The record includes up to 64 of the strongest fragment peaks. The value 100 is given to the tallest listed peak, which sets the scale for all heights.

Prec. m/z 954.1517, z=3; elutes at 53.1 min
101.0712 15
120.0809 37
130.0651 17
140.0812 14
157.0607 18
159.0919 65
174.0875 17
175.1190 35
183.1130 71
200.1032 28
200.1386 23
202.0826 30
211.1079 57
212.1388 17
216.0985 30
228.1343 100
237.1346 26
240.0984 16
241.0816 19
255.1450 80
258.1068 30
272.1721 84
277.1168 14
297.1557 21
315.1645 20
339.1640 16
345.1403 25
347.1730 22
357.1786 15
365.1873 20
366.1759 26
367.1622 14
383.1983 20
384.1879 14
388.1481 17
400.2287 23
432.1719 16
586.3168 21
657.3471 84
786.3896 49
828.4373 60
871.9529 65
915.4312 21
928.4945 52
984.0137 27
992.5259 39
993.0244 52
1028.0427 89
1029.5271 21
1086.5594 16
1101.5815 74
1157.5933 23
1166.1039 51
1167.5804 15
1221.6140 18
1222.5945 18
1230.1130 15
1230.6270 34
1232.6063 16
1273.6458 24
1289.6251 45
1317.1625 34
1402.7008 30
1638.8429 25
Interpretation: LNSSQEFAQLSPRLGGFLEEAWQPR
Match confidence: 99%
PTMs: none; Molecular formula: C128H194N36O39; Theoretical neutral mass: 2859.4304 Da; Precursor mass error: +1.0 ppm; Share of listed intensity explained: 80%; Bond coverage: 18 of 24; Neutral mass: 2859.433 Da
Marked peaks: imm Q 101.0712, imm F 120.0809, imm W 159.0919, internal-NS-CO 174.0875, y1 175.1190, internal-AQ 200.1032, a2 200.1386, internal-NS 202.0826, b2-NH3 211.1079, internal-SQ 216.0985, b2 228.1343, internal-QE-H2O 240.0984, y2-NH3 255.1450, internal-QE 258.1068, y2 272.1721, internal-EF 277.1168, b3-H2O 297.1557, b3 315.1645, internal-SQE 345.1403, internal-FAQ 347.1730, b4-H2O 384.1879, y3 400.2287, internal-SSQE 432.1719, y5 657.3471, y6 786.3896, y14++ 828.4373, y15++ 871.9529, y7 915.4312, y16++ 928.4945, y17-NH3++ 984.0137, y17++ 992.5259, y17++ 13C 993.0244, y18++ 1028.0427, b19-NH3++ 1029.5271, y19++ 1101.5815, y20++ 1166.1039, y21-NH3++ 1221.6140, b22-NH3++ 1222.5945, y10 1232.6063, y22++ 1273.6458, y11 1289.6251, y23++ 1317.1625, y12 1402.7008, y14-NH3 1638.8429

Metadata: Experimental condition: run type: standard. Peptide fragmentation: HCD. Material: synthetic peptides.